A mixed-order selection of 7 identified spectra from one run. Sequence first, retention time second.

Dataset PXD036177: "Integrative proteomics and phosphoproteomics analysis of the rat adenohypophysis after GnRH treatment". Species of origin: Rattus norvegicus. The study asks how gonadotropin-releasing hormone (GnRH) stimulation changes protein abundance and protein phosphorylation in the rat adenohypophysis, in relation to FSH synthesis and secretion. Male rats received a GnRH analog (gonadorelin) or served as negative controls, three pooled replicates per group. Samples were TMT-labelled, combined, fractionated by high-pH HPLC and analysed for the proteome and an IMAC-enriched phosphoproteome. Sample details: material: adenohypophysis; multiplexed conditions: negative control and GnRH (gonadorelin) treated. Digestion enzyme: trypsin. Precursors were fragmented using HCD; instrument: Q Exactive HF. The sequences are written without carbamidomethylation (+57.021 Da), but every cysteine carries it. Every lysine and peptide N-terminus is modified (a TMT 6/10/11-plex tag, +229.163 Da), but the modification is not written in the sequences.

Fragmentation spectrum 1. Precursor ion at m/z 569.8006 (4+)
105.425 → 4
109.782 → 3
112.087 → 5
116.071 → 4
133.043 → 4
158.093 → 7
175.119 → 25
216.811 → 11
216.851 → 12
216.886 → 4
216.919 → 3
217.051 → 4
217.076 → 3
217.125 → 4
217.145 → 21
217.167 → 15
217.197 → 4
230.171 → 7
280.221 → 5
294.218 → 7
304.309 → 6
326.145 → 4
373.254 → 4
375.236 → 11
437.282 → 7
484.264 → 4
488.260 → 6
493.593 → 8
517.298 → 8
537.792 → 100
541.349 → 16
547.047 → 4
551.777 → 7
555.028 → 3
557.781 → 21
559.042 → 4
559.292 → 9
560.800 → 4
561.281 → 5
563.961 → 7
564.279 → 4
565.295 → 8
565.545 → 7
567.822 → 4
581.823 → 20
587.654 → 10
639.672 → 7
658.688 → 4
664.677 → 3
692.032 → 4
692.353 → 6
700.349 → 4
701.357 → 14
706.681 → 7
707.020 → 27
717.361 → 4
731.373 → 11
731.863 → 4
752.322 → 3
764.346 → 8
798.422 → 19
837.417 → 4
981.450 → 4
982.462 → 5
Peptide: KTGQCECRPNVQGQR
Estimated probability: 99%
Alternative assignments: n/a
Peak annotations:
105.425 → 4 (?)
109.782 → 3 (?)
112.087 → 5 (imm(R-NH3))
116.071 → 4 (?)
133.043 → 4 (imm(C(cam)))
158.093 → 7 (y1-NH3)
175.119 → 25 (y1)
216.811 → 11 (?)
216.851 → 12 (?)
216.886 → 4 (?)
216.919 → 3 (?)
217.051 → 4 (?)
217.076 → 3 (?)
217.125 → 4 (?)
217.145 → 21 (?)
217.167 → 15 (?)
217.197 → 4 (?)
230.171 → 7 (whole tag)
280.221 → 5 (?)
294.218 → 7 (b1^2+)
304.309 → 6 (?)
326.145 → 4 (?)
373.254 → 4 (b3^2+)
375.236 → 11 (?)
437.282 → 7 (b4^2+)
484.264 → 4 (?)
488.260 → 6 (y4)
493.593 → 8 (b8^3+)
517.298 → 8 (b5^2+)
537.792 → 100 (?)
541.349 → 16 (?)
547.047 → 4 (?)
551.777 → 7 (?)
555.028 → 3 (?)
557.781 → 21 (y9^2+)
559.042 → 4 (?)
559.292 → 9 (?)
560.800 → 4 (?)
561.281 → 5 (?)
563.961 → 7 (b10^3+)
564.279 → 4 (?)
565.295 → 8 (precursor-H2O^4+)
565.545 → 7 (precursor-NH3^4+)
567.822 → 4 (?)
581.823 → 20 (b6^2+)
587.654 → 10 (?)
639.672 → 7 (b12^3+)
658.688 → 4 (?)
664.677 → 3 (?)
692.032 → 4 (?)
692.353 → 6 (?)
700.349 → 4 (?)
701.357 → 14 (?)
706.681 → 7 (?)
707.020 → 27 (?)
717.361 → 4 (?)
731.373 → 11 (b8-NH3^2+)
731.863 → 4 (?)
752.322 → 3 (?)
764.346 → 8 (?)
798.422 → 19 (y7)
837.417 → 4 (?)
981.450 → 4 (?)
982.462 → 5 (?)
Elution time: 10.4 minutes

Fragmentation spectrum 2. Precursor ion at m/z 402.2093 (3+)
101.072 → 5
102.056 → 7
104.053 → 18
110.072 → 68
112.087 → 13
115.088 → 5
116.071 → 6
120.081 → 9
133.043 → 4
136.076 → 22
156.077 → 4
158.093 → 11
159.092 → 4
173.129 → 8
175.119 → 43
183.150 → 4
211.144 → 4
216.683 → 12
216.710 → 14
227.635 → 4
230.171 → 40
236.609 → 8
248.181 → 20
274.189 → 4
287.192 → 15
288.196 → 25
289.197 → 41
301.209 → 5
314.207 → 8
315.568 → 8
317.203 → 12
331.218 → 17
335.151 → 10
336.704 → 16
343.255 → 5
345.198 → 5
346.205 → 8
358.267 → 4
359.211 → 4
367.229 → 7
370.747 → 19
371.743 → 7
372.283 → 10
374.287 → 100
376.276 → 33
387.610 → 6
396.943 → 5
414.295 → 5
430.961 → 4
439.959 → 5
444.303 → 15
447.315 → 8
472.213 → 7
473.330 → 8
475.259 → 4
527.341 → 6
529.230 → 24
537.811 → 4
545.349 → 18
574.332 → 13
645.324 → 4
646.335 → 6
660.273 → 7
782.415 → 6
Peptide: TLTMGHCR
Estimated probability: 99%
Alternative assignments: n/a
Peak annotations:
101.072 → 5 (?)
102.056 → 7 (?)
104.053 → 18 (imm(M))
110.072 → 68 (imm(H))
112.087 → 13 (imm(R-NH3))
115.088 → 5 (?)
116.071 → 6 (?)
120.081 → 9 (?)
133.043 → 4 (imm(C(cam)))
136.076 → 22 (?)
156.077 → 4 (?)
158.093 → 11 (y1-NH3)
159.092 → 4 (?)
173.129 → 8 (?)
175.119 → 43 (y1)
183.150 → 4 (?)
211.144 → 4 (?)
216.683 → 12 (?)
216.710 → 14 (?)
227.635 → 4 (?)
230.171 → 40 (whole tag)
236.609 → 8 (y3^2+)
248.181 → 20 (?)
274.189 → 4 (?)
287.192 → 15 (?)
288.196 → 25 (?)
289.197 → 41 (?)
301.209 → 5 (?)
314.207 → 8 (?)
315.568 → 8 (?)
317.203 → 12 (?)
331.218 → 17 (b1)
335.151 → 10 (y2)
336.704 → 16 (?)
343.255 → 5 (?)
345.198 → 5 (?)
346.205 → 8 (?)
358.267 → 4 (?)
359.211 → 4 (?)
367.229 → 7 (?)
370.747 → 19 (?)
371.743 → 7 (?)
372.283 → 10 (?)
374.287 → 100 (?)
376.276 → 33 (?)
387.610 → 6 (?)
396.943 → 5 (?)
414.295 → 5 (?)
430.961 → 4 (?)
439.959 → 5 (?)
444.303 → 15 (b2)
447.315 → 8 (?)
472.213 → 7 (y3)
473.330 → 8 (?)
475.259 → 4 (?)
527.341 → 6 (b3-H2O)
529.230 → 24 (y4)
537.811 → 4 (?)
545.349 → 18 (b3)
574.332 → 13 (?)
645.324 → 4 (?)
646.335 → 6 (?)
660.273 → 7 (y5)
782.415 → 6 (?)
Elution time: 15.2 minutes

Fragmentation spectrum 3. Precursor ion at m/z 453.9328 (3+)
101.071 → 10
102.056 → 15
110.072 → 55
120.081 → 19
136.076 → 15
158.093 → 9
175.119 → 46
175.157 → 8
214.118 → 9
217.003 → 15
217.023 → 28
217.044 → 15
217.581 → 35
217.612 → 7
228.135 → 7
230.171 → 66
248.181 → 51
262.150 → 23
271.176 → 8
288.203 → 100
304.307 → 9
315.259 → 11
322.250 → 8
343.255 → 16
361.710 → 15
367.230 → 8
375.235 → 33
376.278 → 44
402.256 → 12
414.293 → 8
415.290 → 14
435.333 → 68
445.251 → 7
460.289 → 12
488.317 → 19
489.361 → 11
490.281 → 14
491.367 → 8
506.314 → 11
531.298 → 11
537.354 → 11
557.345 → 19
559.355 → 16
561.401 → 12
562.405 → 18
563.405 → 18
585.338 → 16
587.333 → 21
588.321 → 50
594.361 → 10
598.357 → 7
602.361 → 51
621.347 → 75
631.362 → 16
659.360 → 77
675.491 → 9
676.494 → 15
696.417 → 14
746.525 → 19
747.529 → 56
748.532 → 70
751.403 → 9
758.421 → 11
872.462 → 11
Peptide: TAEGAVNLISR
Estimated probability: 99%
Alternative assignments: n/a
Peak annotations:
101.071 → 10 (?)
102.056 → 15 (imm(E))
110.072 → 55 (?)
120.081 → 19 (?)
136.076 → 15 (?)
158.093 → 9 (y1-NH3)
175.119 → 46 (y1)
175.157 → 8 (?)
214.118 → 9 (?)
217.003 → 15 (?)
217.023 → 28 (?)
217.044 → 15 (?)
217.581 → 35 (?)
217.612 → 7 (?)
228.135 → 7 (internal GAV)
230.171 → 66 (whole tag)
248.181 → 51 (?)
262.150 → 23 (y2)
271.176 → 8 (?)
288.203 → 100 (?)
304.307 → 9 (?)
315.259 → 11 (?)
322.250 → 8 (?)
343.255 → 16 (?)
361.710 → 15 (?)
367.230 → 8 (?)
375.235 → 33 (y3)
376.278 → 44 (?)
402.256 → 12 (b2)
414.293 → 8 (?)
415.290 → 14 (?)
435.333 → 68 (?)
445.251 → 7 (?)
460.289 → 12 (?)
488.317 → 19 (y4)
489.361 → 11 (?)
490.281 → 14 (?)
491.367 → 8 (?)
506.314 → 11 (?)
531.298 → 11 (b3)
537.354 → 11 (?)
557.345 → 19 (?)
559.355 → 16 (?)
561.401 → 12 (?)
562.405 → 18 (?)
563.405 → 18 (?)
585.338 → 16 (y5-NH3)
587.333 → 21 (?)
588.321 → 50 (b4)
594.361 → 10 (?)
598.357 → 7 (?)
602.361 → 51 (y5)
621.347 → 75 (?)
631.362 → 16 (a5)
659.360 → 77 (b5)
675.491 → 9 (?)
676.494 → 15 (?)
696.417 → 14 (?)
746.525 → 19 (?)
747.529 → 56 (?)
748.532 → 70 (?)
751.403 → 9 (?)
758.421 → 11 (b6)
872.462 → 11 (b7)
Elution time: 31.9 minutes

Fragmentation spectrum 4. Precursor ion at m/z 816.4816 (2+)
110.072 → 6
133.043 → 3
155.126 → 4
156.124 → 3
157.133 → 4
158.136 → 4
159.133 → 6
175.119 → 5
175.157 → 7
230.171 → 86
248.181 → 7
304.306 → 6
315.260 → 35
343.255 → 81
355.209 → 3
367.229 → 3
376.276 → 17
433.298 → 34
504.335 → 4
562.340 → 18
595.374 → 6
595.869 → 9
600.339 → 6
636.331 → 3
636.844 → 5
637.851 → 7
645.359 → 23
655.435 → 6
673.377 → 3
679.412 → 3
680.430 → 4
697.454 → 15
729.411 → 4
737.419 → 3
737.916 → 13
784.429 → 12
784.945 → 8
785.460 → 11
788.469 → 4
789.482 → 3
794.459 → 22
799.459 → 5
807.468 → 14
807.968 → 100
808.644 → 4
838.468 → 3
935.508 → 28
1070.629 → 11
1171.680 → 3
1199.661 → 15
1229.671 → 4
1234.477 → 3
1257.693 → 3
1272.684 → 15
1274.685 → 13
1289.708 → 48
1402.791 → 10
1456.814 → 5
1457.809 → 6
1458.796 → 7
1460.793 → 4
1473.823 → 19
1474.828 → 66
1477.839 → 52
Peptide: IPTRPFEEGK
Estimated probability: 95%
Alternative assignments: n/a
Peak annotations:
110.072 → 6 (?)
133.043 → 3 (?)
155.126 → 4 (?)
156.124 → 3 (?)
157.133 → 4 (?)
158.136 → 4 (?)
159.133 → 6 (?)
175.119 → 5 (?)
175.157 → 7 (?)
230.171 → 86 (whole tag)
248.181 → 7 (?)
304.306 → 6 (?)
315.260 → 35 (a1)
343.255 → 81 (b1)
355.209 → 3 (internal PTR)
367.229 → 3 (?)
376.276 → 17 (y1)
433.298 → 34 (y2)
504.335 → 4 (?)
562.340 → 18 (y3)
595.374 → 6 (?)
595.869 → 9 (?)
600.339 → 6 (b8^2+)
636.331 → 3 (?)
636.844 → 5 (y9-NH3^2+)
637.851 → 7 (?)
645.359 → 23 (y9^2+)
655.435 → 6 (?)
673.377 → 3 (y4-H2O)
679.412 → 3 (?)
680.430 → 4 (b4-NH3)
697.454 → 15 (b4)
729.411 → 4 (?)
737.419 → 3 (?)
737.916 → 13 (?)
784.429 → 12 (?)
784.945 → 8 (?)
785.460 → 11 (?)
788.469 → 4 (?)
789.482 → 3 (?)
794.459 → 22 (?)
799.459 → 5 (?)
807.468 → 14 (precursor-H2O^2+)
807.968 → 100 (precursor-NH3^2+)
808.644 → 4 (?)
838.468 → 3 (?)
935.508 → 28 (y6)
1070.629 → 11 (b7)
1171.680 → 3 (?)
1199.661 → 15 (b8)
1229.671 → 4 (?)
1234.477 → 3 (?)
1257.693 → 3 (?)
1272.684 → 15 (y9-NH3)
1274.685 → 13 (?)
1289.708 → 48 (y9)
1402.791 → 10 (?)
1456.814 → 5 (?)
1457.809 → 6 (?)
1458.796 → 7 (?)
1460.793 → 4 (?)
1473.823 → 19 (?)
1474.828 → 66 (?)
1477.839 → 52 (?)
Elution time: 31.2 minutes

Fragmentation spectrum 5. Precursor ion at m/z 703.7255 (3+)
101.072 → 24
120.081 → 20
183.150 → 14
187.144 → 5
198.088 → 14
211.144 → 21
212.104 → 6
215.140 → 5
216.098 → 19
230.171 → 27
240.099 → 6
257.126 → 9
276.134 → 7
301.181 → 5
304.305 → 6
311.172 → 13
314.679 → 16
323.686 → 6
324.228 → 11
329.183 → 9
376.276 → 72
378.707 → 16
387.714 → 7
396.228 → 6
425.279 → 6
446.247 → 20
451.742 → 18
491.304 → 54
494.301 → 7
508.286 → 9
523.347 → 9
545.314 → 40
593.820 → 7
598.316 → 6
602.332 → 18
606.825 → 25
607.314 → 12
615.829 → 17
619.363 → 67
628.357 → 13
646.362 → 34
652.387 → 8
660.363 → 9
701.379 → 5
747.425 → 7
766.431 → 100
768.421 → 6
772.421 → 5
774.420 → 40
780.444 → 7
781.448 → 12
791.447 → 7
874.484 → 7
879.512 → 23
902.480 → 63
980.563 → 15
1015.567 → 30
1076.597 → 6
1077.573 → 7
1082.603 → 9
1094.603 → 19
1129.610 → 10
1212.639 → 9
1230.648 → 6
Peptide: TDVTQQLNTLFQDK
Estimated probability: 99%
Alternative assignments: n/a
Peak annotations:
101.072 → 24 (imm(Q))
120.081 → 20 (imm(F))
183.150 → 14 (?)
187.144 → 5 (internal TL-CO)
198.088 → 14 (internal NT-H2O)
211.144 → 21 (?)
212.104 → 6 (?)
215.140 → 5 (internal TL)
216.098 → 19 (internal NT)
230.171 → 27 (whole tag)
240.099 → 6 (?)
257.126 → 9 (internal QQ)
276.134 → 7 (internal FQ)
301.181 → 5 (y3-H2O^2+)
304.305 → 6 (?)
311.172 → 13 (internal VTQ-H2O)
314.679 → 16 (?)
323.686 → 6 (?)
324.228 → 11 (?)
329.183 → 9 (internal VTQ)
376.276 → 72 (y1)
378.707 → 16 (?)
387.714 → 7 (?)
396.228 → 6 (?)
425.279 → 6 (?)
446.247 → 20 (b2)
451.742 → 18 (?)
491.304 → 54 (y2)
494.301 → 7 (?)
508.286 → 9 (?)
523.347 → 9 (?)
545.314 → 40 (b3)
593.820 → 7 (?)
598.316 → 6 (?)
602.332 → 18 (y3-NH3)
606.825 → 25 (?)
607.314 → 12 (?)
615.829 → 17 (?)
619.363 → 67 (y3)
628.357 → 13 (b4-H2O)
646.362 → 34 (b4)
652.387 → 8 (?)
660.363 → 9 (?)
701.379 → 5 (?)
747.425 → 7 (?)
766.431 → 100 (y4)
768.421 → 6 (?)
772.421 → 5 (?)
774.420 → 40 (b5)
780.444 → 7 (?)
781.448 → 12 (?)
791.447 → 7 (?)
874.484 → 7 (a6)
879.512 → 23 (y5)
902.480 → 63 (b6)
980.563 → 15 (y6)
1015.567 → 30 (b7)
1076.597 → 6 (y7-H2O)
1077.573 → 7 (y7-NH3)
1082.603 → 9 (?)
1094.603 → 19 (y7)
1129.610 → 10 (b8)
1212.639 → 9 (b9-H2O)
1230.648 → 6 (b9)
Elution time: 48.6 minutes

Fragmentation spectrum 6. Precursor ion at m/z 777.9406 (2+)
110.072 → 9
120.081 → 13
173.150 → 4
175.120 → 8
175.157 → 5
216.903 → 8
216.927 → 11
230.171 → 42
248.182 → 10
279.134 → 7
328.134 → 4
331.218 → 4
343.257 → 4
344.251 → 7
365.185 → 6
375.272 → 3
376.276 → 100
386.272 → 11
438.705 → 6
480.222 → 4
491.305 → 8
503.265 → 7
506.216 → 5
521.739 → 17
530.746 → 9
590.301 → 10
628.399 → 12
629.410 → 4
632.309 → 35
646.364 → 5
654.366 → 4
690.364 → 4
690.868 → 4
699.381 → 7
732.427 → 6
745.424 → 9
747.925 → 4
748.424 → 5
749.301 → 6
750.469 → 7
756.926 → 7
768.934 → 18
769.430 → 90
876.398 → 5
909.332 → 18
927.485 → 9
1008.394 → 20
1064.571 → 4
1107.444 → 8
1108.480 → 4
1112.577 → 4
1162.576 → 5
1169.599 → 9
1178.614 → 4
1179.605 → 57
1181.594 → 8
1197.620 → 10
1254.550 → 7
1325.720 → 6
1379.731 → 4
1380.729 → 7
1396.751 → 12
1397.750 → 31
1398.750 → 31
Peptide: RLECLYDK
Estimated probability: 95%
Alternative assignments: n/a
Peak annotations:
110.072 → 9 (?)
120.081 → 13 (?)
173.150 → 4 (?)
175.120 → 8 (?)
175.157 → 5 (?)
216.903 → 8 (?)
216.927 → 11 (?)
230.171 → 42 (whole tag)
248.182 → 10 (?)
279.134 → 7 (?)
328.134 → 4 (?)
331.218 → 4 (?)
343.257 → 4 (?)
344.251 → 7 (?)
365.185 → 6 (?)
375.272 → 3 (?)
376.276 → 100 (y1)
386.272 → 11 (b1)
438.705 → 6 (?)
480.222 → 4 (?)
491.305 → 8 (y2)
503.265 → 7 (?)
506.216 → 5 (?)
521.739 → 17 (?)
530.746 → 9 (?)
590.301 → 10 (b7^2+)
628.399 → 12 (b3)
629.410 → 4 (?)
632.309 → 35 (?)
646.364 → 5 (?)
654.366 → 4 (y3)
690.364 → 4 (?)
690.868 → 4 (?)
699.381 → 7 (?)
732.427 → 6 (?)
745.424 → 9 (?)
747.925 → 4 (?)
748.424 → 5 (?)
749.301 → 6 (?)
750.469 → 7 (?)
756.926 → 7 (?)
768.934 → 18 (precursor-H2O^2+)
769.430 → 90 (precursor-NH3^2+)
876.398 → 5 (?)
909.332 → 18 (?)
927.485 → 9 (y5)
1008.394 → 20 (?)
1064.571 → 4 (b6)
1107.444 → 8 (?)
1108.480 → 4 (?)
1112.577 → 4 (?)
1162.576 → 5 (b7-NH3)
1169.599 → 9 (y7)
1178.614 → 4 (?)
1179.605 → 57 (b7)
1181.594 → 8 (?)
1197.620 → 10 (?)
1254.550 → 7 (?)
1325.720 → 6 (?)
1379.731 → 4 (?)
1380.729 → 7 (?)
1396.751 → 12 (?)
1397.750 → 31 (?)
1398.750 → 31 (?)
Elution time: 29.6 minutes

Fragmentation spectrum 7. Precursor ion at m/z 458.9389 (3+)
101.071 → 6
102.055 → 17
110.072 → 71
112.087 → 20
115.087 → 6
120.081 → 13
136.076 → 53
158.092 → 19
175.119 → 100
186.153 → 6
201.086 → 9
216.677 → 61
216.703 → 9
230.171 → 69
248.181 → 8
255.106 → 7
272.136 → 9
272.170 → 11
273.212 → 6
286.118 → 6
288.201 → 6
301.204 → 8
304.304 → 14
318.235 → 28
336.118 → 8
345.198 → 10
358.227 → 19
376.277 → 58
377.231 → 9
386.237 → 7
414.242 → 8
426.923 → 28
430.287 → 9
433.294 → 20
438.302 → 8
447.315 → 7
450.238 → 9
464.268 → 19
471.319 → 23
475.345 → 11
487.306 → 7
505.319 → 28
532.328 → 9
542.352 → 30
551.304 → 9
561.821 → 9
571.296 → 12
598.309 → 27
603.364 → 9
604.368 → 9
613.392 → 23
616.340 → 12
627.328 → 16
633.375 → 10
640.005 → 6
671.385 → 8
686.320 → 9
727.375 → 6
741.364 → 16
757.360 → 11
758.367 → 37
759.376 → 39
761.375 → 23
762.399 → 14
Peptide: QLAAEQEK
Estimated probability: 99%
Alternative assignments: n/a
Peak annotations:
101.071 → 6 (imm(Q))
102.055 → 17 (imm(E))
110.072 → 71 (?)
112.087 → 20 (?)
115.087 → 6 (?)
120.081 → 13 (?)
136.076 → 53 (?)
158.092 → 19 (?)
175.119 → 100 (?)
186.153 → 6 (?)
201.086 → 9 (?)
216.677 → 61 (?)
216.703 → 9 (?)
230.171 → 69 (whole tag)
248.181 → 8 (?)
255.106 → 7 (?)
272.136 → 9 (?)
272.170 → 11 (?)
273.212 → 6 (?)
286.118 → 6 (?)
288.201 → 6 (?)
301.204 → 8 (?)
304.304 → 14 (?)
318.235 → 28 (?)
336.118 → 8 (?)
345.198 → 10 (?)
358.227 → 19 (b1)
376.277 → 58 (y1)
377.231 → 9 (?)
386.237 → 7 (?)
414.242 → 8 (?)
426.923 → 28 (?)
430.287 → 9 (?)
433.294 → 20 (?)
438.302 → 8 (?)
447.315 → 7 (?)
450.238 → 9 (?)
464.268 → 19 (?)
471.319 → 23 (b2)
475.345 → 11 (?)
487.306 → 7 (y2-H2O)
505.319 → 28 (y2)
532.328 → 9 (?)
542.352 → 30 (b3)
551.304 → 9 (?)
561.821 → 9 (?)
571.296 → 12 (?)
598.309 → 27 (?)
603.364 → 9 (?)
604.368 → 9 (?)
613.392 → 23 (b4)
616.340 → 12 (y3-NH3)
627.328 → 16 (?)
633.375 → 10 (y3)
640.005 → 6 (?)
671.385 → 8 (?)
686.320 → 9 (?)
727.375 → 6 (?)
741.364 → 16 (?)
757.360 → 11 (?)
758.367 → 37 (?)
759.376 → 39 (?)
761.375 → 23 (?)
762.399 → 14 (?)
Elution time: 20.4 minutes